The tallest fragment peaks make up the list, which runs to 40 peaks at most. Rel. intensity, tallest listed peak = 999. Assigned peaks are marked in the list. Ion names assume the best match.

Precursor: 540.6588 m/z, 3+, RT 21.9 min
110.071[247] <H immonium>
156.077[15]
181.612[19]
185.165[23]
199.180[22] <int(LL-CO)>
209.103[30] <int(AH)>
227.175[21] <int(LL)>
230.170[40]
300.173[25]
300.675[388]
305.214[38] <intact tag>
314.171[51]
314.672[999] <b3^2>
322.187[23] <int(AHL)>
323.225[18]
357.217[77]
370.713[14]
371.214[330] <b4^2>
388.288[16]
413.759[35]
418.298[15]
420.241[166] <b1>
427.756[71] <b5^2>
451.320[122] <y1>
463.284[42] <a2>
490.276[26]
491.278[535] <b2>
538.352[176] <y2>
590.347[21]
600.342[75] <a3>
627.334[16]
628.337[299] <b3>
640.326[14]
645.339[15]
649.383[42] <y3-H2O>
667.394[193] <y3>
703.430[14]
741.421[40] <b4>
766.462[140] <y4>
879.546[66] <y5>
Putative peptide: [TMTpro]-DAHLLVESK[TMTpro] - 0.99
Mods: a TMTpro tag on the N-terminus and a TMTpro tag on K9
Formula: C60[13C]14H124N14[15N]4O21
Precursor mass error: +0.4 ppm
Bond coverage: 8 of 8
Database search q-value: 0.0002
Taxon: Homo sapiens
Order not fixed by the main ion series: none

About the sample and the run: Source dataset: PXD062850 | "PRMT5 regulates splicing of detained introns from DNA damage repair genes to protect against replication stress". The material is from Homo sapiens. The sample: material: Merkel cell carcinoma cells. The peptides result from digestion with trypsin. Fragmentation: HCD; instrument: Orbitrap Eclipse.